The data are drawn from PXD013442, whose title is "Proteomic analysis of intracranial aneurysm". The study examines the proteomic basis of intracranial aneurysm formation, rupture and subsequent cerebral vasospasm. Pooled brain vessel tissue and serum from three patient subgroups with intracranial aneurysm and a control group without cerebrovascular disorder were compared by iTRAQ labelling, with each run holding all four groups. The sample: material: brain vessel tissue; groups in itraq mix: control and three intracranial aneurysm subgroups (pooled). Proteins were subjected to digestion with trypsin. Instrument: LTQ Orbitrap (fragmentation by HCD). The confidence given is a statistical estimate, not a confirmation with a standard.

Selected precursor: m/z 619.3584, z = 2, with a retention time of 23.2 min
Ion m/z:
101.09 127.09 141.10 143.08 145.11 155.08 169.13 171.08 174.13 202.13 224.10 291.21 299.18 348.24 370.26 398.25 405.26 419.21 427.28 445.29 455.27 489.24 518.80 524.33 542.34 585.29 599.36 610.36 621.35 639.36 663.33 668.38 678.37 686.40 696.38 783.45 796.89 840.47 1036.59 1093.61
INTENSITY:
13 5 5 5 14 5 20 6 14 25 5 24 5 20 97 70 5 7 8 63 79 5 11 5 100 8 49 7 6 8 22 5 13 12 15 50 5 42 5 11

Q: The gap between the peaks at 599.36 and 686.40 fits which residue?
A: Observed 87.04, residue mass 87.03, matched to serine (S).

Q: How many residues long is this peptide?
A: A total of 11 residues.

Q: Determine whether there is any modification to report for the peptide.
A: Yes; an iTRAQ 4-plex tag on the N-terminus and an iTRAQ 4-plex tag on K11.

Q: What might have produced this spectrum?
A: [iTRAQ4plex]-GPVGPSGPPGK[iTRAQ4plex] (99%)

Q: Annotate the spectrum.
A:
ion	m/z
y4	542.34
a3	370.26
b4	455.27
b3	398.25
y3	445.29
y7	783.45
y5	599.36
y8	840.47
b1	202.13
y1	291.21
y2	348.24
b7	696.38
intact tag	145.11
a1	174.13
b7-H2O	678.37
y6	686.40
y10++	518.80
b6	639.36
y3-H2O	427.28
parent-H2O++	610.36
b6-H2O	621.35
internal GP-CO	127.09
y4-H2O	524.33
y10	1036.59
internal GP	155.08
y6-H2O	668.38
b2	299.18

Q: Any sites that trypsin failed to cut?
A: No.

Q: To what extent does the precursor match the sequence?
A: Calculated m/z: 619.3608; error: -3.8 ppm.

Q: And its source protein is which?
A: Collagen alpha-1(III) chain (COL3A1, P02461), residues 1140 to 1150.

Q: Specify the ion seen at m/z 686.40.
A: m/z 686.40 represents y6, namely the last 6 residues (SGPPGK), charge 1+.